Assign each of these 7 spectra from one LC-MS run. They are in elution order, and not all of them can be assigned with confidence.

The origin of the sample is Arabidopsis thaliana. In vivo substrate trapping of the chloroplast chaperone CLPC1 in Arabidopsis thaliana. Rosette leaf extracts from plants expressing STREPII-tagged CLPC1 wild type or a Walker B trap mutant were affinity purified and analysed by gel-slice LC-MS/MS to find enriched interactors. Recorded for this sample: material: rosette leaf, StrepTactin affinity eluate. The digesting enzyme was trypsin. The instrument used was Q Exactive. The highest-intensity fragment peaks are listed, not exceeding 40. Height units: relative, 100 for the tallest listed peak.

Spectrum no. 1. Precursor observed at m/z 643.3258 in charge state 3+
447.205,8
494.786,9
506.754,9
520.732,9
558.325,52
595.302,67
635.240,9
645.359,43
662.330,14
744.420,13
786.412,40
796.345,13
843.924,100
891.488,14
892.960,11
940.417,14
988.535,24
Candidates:
* SGPDSD(-18.01)GRVSPFVSPGVASK	unlikely, 25%
* SGPDS(-18.01)DGRVSPFVSPGVASK	unlikely, 5%
* SGPDSDGRVS(-18.01)PFVSPGVASK	unlikely, 5%
* none of these	likely, 65%
Same sequence; the site is what is uncertain.
Measured neutral mass: 1926.956 Da
Peak assignments (first sequence):
558.33 → y6
645.36 → y7
744.42 → y8
891.49 → y9
988.54 → y10
494.79 → y10^2
786.41 → y16^2
843.92 → y17^2
595.30 → y18^3
940.42 → b10

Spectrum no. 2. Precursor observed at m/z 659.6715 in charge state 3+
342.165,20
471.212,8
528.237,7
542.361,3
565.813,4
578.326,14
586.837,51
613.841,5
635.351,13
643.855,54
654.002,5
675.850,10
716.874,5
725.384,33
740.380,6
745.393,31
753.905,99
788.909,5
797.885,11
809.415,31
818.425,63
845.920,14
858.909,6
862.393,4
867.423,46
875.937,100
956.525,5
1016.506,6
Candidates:
* (+27.99)-VVDEGYNPSYGARPLRR	possible, 40%
* none of these	possible, 60%
Measured neutral mass: 1975.993 Da
Peak assignments:
586.84 → y10^2
643.86 → y11^2
725.38 → y12^2
753.91 → y13^2
818.43 → y14^2
875.94 → y15^2
342.17 → b3
471.21 → b4
528.24 → b5
578.33 → y10-NH3^2
635.35 → y11-NH3^2
716.87 → y12-NH3^2
745.39 → y13-NH3^2
809.42 → y14-H2O^2
867.42 → y15-NH3^2
654.00 → p-NH3^3

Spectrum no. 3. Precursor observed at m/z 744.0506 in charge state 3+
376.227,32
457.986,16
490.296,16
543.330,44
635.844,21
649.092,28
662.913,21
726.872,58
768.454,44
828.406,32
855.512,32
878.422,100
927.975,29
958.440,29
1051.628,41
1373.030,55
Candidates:
* IYVVTDSGN(+0.98)DNPVSPKPGTLR	possible, 45%
* IYVVTDSGNDN(+0.98)PVSPKPGTLR	possible, 40%
* none of these	unlikely, 15%
Same sequence; the site is what is uncertain.
Measured neutral mass: 2229.130 Da
Peak assignments (first sequence):
543.33 → y5
855.51 → y8
1051.63 → y10
726.87 → y14^2
878.42 → y17^2
927.98 → y18^2
376.23 → b3

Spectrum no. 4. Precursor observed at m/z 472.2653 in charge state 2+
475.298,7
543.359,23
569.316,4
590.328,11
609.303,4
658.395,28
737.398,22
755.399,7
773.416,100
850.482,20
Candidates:
* GLDDALALR	probable, 90%
PTMs: none
Calculated mass: 942.5134 Da
Bond coverage: 3 of 8
Measured neutral mass: 942.516 Da
Termini: one end was not made by the enzyme
Peak assignments:
543.36 → y5
658.40 → y6
773.42 → y7
755.40 → y7-H2O

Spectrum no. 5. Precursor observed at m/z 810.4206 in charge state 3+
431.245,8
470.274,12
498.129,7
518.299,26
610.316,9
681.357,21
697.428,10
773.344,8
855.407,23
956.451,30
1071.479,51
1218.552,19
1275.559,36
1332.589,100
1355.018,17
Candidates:
* VKPTTAVVTSLGGFDTC(+71.04)YSGQVK	possible, 40%
* none of these	possible, 60%
Measured neutral mass: 2428.240 Da
Peak assignments:
518.30 → y5
681.36 → y6
855.41 → y7
956.45 → y8
1071.48 → y9
1218.55 → y10
1275.56 → y11
1332.59 → y12
697.43 → b7

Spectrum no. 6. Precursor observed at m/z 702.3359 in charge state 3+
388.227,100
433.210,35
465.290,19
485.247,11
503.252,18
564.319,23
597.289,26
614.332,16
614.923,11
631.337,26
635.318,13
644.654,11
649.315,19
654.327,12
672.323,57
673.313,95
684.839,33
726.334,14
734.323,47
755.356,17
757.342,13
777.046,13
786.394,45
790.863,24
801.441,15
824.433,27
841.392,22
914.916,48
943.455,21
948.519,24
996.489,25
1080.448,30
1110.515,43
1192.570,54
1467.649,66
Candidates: unidentified
Measured neutral mass: 2103.986 Da

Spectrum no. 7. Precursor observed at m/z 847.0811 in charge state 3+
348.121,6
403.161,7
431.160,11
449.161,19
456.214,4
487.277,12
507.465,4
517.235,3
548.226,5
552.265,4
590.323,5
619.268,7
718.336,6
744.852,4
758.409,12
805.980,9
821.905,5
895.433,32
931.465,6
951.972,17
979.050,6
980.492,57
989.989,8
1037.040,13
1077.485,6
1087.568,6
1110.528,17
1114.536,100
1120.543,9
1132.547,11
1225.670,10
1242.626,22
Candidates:
* YDSTLGIFDADVKPSGDSALSVD(-18.01)GK	unlikely, 20%
* YDSTLGIFDADVKPSGDS(-18.01)ALSVDGK	unlikely, 5%
* YDSTLGIFDADVKPSGDSALS(-18.01)VDGK	unlikely, 5%
* none of these	likely, 70%
Same sequence; the site is what is uncertain.
Measured neutral mass: 2538.221 Da
Peak assignments (first sequence):
758.41 → y8
1114.54 → y12
1242.63 → y13
821.91 → y17^2
895.43 → y18^2
951.97 → y19^2
980.49 → y20^2
1037.04 → y21^2
1087.57 → y22^2
348.12 → b3-H2O
449.16 → b4-H2O
619.27 → b6-H2O